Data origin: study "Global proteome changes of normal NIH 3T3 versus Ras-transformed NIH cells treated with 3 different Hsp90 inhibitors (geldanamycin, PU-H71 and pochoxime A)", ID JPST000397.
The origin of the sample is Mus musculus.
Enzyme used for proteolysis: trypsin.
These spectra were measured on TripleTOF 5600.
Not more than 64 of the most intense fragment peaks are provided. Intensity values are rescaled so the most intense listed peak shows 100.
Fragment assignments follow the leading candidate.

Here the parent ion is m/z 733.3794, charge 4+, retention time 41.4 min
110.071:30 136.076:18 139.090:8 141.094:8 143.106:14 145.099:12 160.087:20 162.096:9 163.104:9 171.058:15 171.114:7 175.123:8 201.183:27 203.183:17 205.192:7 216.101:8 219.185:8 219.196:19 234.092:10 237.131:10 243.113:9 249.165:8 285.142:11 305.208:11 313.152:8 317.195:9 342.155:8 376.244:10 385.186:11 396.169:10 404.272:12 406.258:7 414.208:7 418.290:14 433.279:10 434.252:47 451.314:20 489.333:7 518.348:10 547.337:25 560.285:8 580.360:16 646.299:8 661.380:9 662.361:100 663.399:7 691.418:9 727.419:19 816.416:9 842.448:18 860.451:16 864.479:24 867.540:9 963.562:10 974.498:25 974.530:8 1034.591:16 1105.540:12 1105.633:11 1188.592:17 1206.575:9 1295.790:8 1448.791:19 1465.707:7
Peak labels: 451.314 = y1 +K(+304.21), 580.360 = y2 +E, 727.419 = y3 +F, 864.479 = y4 +H, 963.562 = y5 +V, 1034.591 = y6 +A, 1105.633 = y7 +A, 1448.791 = y10 +TNQ, 434.252 = b1 +(+304.21)-E, 547.337 = b2 +L, 662.361 = b3 +D, 860.451 = b5 +PT, 974.498 = b6 +N, 1105.540 = b7 +M, 1206.575 = b8 +T, 842.448 = b5-H2O, 1188.592 = b8-H2O, 1465.707 = b10-NH3, 406.258 = a1, 237.131 = int(VH), 110.071 = H immonium, 136.076 = Y immonium, 305.208 = whole tag
Possible sequences:
* (+304.21)-ELDPTNMTYITNQAAVHFEK(+304.21), probability 99%
Modified residues: an iTRAQ 8-plex tag on the N-terminus and an iTRAQ 8-plex tag on K20
Formula: C116[13C]14H204N32[15N]2O40S
Bonds covered: 15 of 19
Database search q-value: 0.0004
Source protein: Stress-induced-phosphoprotein 1 (Stip1, Q60864)
Protein positions: 253-272
Species: Mus musculus
Residues whose order the peaks leave open: P4-T5, Y9-I10, T11-Q13